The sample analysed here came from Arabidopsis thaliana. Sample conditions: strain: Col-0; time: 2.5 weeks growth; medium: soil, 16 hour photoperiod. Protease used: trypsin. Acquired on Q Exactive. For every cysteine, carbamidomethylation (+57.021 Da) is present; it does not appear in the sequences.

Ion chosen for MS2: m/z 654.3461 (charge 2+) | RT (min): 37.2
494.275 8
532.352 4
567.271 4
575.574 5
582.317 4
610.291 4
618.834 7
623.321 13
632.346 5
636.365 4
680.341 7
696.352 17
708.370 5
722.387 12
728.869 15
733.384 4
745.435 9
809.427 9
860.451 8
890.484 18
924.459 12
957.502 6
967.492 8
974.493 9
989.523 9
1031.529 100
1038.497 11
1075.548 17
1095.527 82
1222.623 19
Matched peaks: y4 582.317, y5 696.352, b7-H2O 708.370, y6-CH4SO 745.435, y6 809.427, y7 924.459, y9-CH4SO 1031.529, y8 1038.497, y9 1095.527
Peptide call: VIGNDLNM(ox)IFR
Confidence: 99%
Error: +5.6 ppm
Intensity explained: 57%
Observed mass: 1306.678 Da
Order not fixed by the main ion series: V1-I2, M8-R11